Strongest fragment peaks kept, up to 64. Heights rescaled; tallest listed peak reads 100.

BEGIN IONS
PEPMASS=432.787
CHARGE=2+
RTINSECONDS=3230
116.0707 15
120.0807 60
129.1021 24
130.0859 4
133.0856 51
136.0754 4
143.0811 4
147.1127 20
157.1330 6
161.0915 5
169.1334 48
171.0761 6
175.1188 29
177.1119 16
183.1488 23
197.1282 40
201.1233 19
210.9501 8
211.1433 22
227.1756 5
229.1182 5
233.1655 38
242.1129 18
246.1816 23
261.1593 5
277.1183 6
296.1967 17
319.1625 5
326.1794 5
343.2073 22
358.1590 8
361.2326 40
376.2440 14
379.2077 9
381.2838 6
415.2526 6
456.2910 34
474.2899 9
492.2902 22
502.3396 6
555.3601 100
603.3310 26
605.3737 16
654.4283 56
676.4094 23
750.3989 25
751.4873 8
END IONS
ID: LPVVIPAR
Reliability: 0.99
Modifications: none; Chemical formula: C41H73N11O9; Explained intensity: 34%; Bond coverage: 6 of 7; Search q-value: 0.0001; From protein: L-lysine 2,3-aminomutase (VC_2661, Q9KNS0); Location: 197-204
Peak assignments: 555.36 is y5; 654.43 is y6; 456.29 is y4; 175.12 is y1; 183.15 is a2; 343.21 is y3; 211.14 is b2; 296.20 is int(PVV); 376.24 is y7++; 751.49 is y7; 326.18 is y3-NH3

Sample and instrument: The sample is from Vibrio cholerae O1 biovar El Tor str. N16961. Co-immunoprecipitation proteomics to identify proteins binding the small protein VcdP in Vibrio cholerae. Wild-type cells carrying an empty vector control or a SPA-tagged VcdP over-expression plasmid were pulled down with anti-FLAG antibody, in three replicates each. The protease used was trypsin. Measured on Q Exactive Plus (HCD).